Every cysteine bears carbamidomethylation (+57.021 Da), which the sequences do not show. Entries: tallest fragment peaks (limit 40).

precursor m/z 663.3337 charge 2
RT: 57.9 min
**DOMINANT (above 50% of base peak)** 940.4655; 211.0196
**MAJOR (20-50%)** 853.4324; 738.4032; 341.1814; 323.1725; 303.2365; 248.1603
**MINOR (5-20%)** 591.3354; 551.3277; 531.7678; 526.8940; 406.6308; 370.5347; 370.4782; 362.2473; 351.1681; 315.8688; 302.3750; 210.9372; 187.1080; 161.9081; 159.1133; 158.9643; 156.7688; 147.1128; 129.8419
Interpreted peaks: [(940.4655, "y8"), (248.1603, "y2"), (738.4032, "y6"), (853.4324, "y7"), (159.1133, "int. SV-CO"), (187.1080, "int. SV"), (147.1128, "y1"), (591.3354, "y5")]
ID: QASVSDFTEITK
Estimated confidence: 0.99
Mods: none
Monoisotopic mass: 1324.6511 Da
Error: +1.3 ppm
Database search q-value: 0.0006
From protein: Large ribosomal subunit protein uL2 (rplB, P73317)
Location: 15-26
Order not shown by the fragments: Q1-V4, T8-I10

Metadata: Species of origin: Synechocystis sp. PCC 6803. Thylakoid membranes solubilized with dodecyl-maltoside and glycol-diosgenin; anti-FLAG immunoaffinity purification of FLAG-ChlG; eluate spiked with 15N-labelled concatenated peptide standard; Lys-C/trypsin digestion; LC-MS/MS on Q Exactive HF. Experimental condition: strain: FLAG-ChlG/ΔchlG/ΔhliC; genotype: FLAG-tagged ChlG, chlG deletion, hliC knockout; material: thylakoid membranes; treatment: high light (300 µmol photons m-2 s-1); time: 2 h high light; medium: BG11; extract: anti-FLAG pulldown of FLAG-ChlG complexes. Protease used: trypsin. Instrument used: Q Exactive HF.